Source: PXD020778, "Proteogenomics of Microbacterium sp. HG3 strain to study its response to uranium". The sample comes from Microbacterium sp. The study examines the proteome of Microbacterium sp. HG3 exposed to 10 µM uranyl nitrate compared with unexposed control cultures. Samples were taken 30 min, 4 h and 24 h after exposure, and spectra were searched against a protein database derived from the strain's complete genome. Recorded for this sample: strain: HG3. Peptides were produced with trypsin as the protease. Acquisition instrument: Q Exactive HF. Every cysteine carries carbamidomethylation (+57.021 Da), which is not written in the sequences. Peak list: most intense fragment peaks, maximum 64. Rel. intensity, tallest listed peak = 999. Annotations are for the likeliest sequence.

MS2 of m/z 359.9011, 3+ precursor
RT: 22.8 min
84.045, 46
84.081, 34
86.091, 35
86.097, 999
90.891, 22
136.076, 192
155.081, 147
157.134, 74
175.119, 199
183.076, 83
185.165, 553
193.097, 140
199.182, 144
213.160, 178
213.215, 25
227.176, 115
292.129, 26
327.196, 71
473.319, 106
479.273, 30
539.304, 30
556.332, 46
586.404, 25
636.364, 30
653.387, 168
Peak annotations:
ion	m/z
y1+	175.119
y4+	556.332
y5+	653.387
y5++	327.196
b2+	213.160
y4-NH3+	539.304
y5-NH3+	636.364
a2+	185.165
LI-CO internal	199.182
LI internal	227.176
PPQR internal	479.273
imm Q-NH3	84.045
imm L/I	86.097
Best match: VLIVPPQRR, probability 99%
Modifications: none
Elemental formula: C49H88N16O11
Error: -0.3 ppm
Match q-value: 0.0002
Observed mass: 1076.681 Da
Residues whose order the peaks leave open: V1-L2, I3-V4, P6-R8